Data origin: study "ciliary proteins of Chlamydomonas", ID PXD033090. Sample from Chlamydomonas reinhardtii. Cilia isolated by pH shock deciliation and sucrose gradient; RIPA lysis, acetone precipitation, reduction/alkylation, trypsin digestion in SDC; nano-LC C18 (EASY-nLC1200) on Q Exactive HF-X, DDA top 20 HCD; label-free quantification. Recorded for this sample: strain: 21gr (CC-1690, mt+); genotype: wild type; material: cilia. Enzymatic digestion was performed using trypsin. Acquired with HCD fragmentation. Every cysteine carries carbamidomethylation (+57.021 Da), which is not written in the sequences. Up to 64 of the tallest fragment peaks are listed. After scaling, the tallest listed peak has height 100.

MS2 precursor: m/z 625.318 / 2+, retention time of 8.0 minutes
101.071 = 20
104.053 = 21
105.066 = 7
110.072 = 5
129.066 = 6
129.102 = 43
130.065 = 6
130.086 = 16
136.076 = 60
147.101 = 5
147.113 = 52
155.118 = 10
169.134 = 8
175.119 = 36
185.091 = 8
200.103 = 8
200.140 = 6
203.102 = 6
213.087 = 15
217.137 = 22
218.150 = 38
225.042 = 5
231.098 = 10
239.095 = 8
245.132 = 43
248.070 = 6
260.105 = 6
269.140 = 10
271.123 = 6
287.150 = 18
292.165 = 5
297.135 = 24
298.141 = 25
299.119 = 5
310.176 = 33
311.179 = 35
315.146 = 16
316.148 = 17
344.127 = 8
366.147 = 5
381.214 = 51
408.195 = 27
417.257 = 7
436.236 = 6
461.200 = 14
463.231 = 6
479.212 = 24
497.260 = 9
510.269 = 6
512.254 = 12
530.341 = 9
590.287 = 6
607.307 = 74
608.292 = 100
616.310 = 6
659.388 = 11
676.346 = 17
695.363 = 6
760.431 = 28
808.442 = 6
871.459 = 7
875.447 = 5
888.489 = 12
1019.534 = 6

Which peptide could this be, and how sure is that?
ETMQTEINKR (99%)

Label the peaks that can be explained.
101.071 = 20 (imm(Q))
104.053 = 21 (imm(M))
105.066 = 7 (?)
110.072 = 5 (?)
129.066 = 6 (?)
129.102 = 43 (?)
130.065 = 6 (?)
130.086 = 16 (?)
136.076 = 60 (?)
147.101 = 5 (?)
147.113 = 52 (?)
155.118 = 10 (?)
169.134 = 8 (?)
175.119 = 36 (y1)
185.091 = 8 (?)
200.103 = 8 (?)
200.140 = 6 (?)
203.102 = 6 (a2)
213.087 = 15 (b2-H2O)
217.137 = 22 (?)
218.150 = 38 (?)
225.042 = 5 (?)
231.098 = 10 (b2)
239.095 = 8 (?)
245.132 = 43 (?)
248.070 = 6 (?)
260.105 = 6 (?)
269.140 = 10 (?)
271.123 = 6 (?)
287.150 = 18 (?)
292.165 = 5 (?)
297.135 = 24 (?)
298.141 = 25 (?)
299.119 = 5 (?)
310.176 = 33 (?)
311.179 = 35 (?)
315.146 = 16 (?)
316.148 = 17 (?)
344.127 = 8 (b3-H2O)
366.147 = 5 (?)
381.214 = 51 (?)
408.195 = 27 (?)
417.257 = 7 (y3)
436.236 = 6 (y7-NH3²⁺)
461.200 = 14 (?)
463.231 = 6 (?)
479.212 = 24 (?)
497.260 = 9 (?)
510.269 = 6 (y8²⁺)
512.254 = 12 (?)
530.341 = 9 (y4)
590.287 = 6 (?)
607.307 = 74 (?)
608.292 = 100 (?)
616.310 = 6 (prec-H2O²⁺)
659.388 = 11 (y5)
676.346 = 17 (?)
695.363 = 6 (?)
760.431 = 28 (y6)
808.442 = 6 (?)
871.459 = 7 (y7-NH3)
875.447 = 5 (?)
888.489 = 12 (y7)
1019.534 = 6 (y8)

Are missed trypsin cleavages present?
Missed cleavages: 1; C-terminal to K9.

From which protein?
Flagellar associated protein (CHLRE_02g077600v5, A0A2K3E0D7), residues 864 to 873.